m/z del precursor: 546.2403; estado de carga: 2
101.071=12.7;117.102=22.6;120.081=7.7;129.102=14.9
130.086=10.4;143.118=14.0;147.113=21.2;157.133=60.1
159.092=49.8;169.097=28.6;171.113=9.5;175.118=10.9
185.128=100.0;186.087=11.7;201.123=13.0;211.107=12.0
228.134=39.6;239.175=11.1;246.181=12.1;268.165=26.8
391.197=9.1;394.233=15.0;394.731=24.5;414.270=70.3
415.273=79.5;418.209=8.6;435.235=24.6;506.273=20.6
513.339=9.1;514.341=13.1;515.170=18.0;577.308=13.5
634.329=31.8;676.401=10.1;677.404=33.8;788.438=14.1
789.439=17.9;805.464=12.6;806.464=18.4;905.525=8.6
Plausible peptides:
#1 C[Carbamidomethyl]Q[Ammonia-loss]WGAAPYR (moderate, 75%)
Interpreted peaks: [(159.092, "imm(W)"), (175.118, "y(1)"), (418.209, "y(3)-NH3"), (435.235, "y(3)"), (506.273, "y(4)"), (515.170, "b(4)"), (577.308, "y(5)"), (634.329, "y(6)")]

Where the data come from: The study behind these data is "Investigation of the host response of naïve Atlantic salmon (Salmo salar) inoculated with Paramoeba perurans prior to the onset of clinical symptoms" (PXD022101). Organism(s): Salmo salar. Conditions of this sample: material: blood serum. Protein cleavage by trypsin. Data were collected with HCD fragmentation on Q Exactive.